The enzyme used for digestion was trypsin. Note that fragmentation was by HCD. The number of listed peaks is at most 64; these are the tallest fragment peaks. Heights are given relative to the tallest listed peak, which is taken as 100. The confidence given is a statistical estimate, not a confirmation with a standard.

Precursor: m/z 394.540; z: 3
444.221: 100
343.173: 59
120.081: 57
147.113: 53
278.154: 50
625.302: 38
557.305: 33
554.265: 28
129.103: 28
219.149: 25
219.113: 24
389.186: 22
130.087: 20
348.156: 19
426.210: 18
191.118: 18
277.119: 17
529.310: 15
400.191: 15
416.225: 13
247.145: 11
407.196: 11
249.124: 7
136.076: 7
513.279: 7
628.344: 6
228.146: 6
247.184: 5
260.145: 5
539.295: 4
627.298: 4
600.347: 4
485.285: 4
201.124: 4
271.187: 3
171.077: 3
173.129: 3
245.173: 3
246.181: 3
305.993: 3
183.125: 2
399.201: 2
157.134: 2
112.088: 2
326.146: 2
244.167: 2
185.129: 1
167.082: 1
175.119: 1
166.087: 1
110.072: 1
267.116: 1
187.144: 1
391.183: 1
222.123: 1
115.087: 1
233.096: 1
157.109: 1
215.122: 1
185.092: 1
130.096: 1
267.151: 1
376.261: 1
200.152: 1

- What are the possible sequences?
  RADTLAFEMK
Conf.: secure
Alternative assignments: nothing close

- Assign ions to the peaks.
  147.113 = y1 | 278.154 = y2 | 407.196 = y3 | 554.265 = y4 | 625.302 = y5 | 228.146 = b2 | 343.173 = b3 | 444.221 = b4 | 557.305 = b5 | 628.344 = b6 | 129.103 = y1-H2O | 130.087 = y1-NH3 | 260.145 = y2-H2O | 389.186 = y3-H2O | 326.146 = b3-NH3 | 426.210 = b4-H2O | 539.295 = b5-H2O | 200.152 = a2 | 416.225 = a4 | 529.310 = a5 | 600.347 = a6 | 157.134 = int LA-CO | 185.129 = int LA | 191.118 = int AF-CO | 219.113 = int AF | 249.124 = int FE-CO | 277.119 = int FE | 348.156 = int AFE | 112.088 = imm R-NH3 | 120.081 = imm F

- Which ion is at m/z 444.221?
  The ion at m/z 444.221 is b4, corresponding to the first 4 residues (RADT), charge 1+.